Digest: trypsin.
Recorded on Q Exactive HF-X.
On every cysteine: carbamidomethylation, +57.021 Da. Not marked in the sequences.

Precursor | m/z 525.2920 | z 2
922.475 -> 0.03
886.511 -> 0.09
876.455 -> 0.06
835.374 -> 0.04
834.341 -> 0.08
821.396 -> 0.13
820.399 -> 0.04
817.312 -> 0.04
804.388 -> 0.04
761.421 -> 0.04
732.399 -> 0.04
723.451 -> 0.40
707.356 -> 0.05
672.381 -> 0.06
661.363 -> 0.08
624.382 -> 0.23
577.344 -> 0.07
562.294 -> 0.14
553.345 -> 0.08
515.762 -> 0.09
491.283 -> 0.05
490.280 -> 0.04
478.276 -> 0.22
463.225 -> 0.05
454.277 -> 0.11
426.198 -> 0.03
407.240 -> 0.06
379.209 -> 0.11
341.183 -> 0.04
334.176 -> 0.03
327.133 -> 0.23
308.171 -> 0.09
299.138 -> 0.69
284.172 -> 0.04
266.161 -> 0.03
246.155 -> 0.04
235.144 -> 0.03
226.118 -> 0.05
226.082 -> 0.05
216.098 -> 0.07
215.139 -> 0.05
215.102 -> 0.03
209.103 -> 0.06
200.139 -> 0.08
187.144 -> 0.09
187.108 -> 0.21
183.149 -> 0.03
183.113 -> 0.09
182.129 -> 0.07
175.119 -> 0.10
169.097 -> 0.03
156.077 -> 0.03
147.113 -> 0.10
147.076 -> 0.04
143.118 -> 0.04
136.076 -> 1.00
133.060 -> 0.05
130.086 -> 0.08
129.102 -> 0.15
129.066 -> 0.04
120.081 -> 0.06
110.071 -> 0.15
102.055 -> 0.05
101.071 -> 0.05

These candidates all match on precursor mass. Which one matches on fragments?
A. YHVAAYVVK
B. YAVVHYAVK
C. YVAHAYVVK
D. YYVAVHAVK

The answer is D. Tally of matched b and y ions: 3 for A, 4 for B, 4 for C and 8 for D.

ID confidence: firm, 99%
Peak annotations: 147.113 [y1]; 454.277 [y4]; 553.345 [y5]; 624.382 [y6]; 723.451 [y7]; 886.511 [y8]; 327.133 [b2]; 426.198 [b3]; 129.102 [y1-H2O]; 130.086 [y1-NH3]; 299.138 [a2]; 209.103 [internal-HA]; 308.171 [internal-AVH]; 334.176 [internal-YVA]; 379.209 [internal-AVHA]; 407.240 [internal-VAVH]; 110.071 [H immonium]; 136.076 [Y immonium]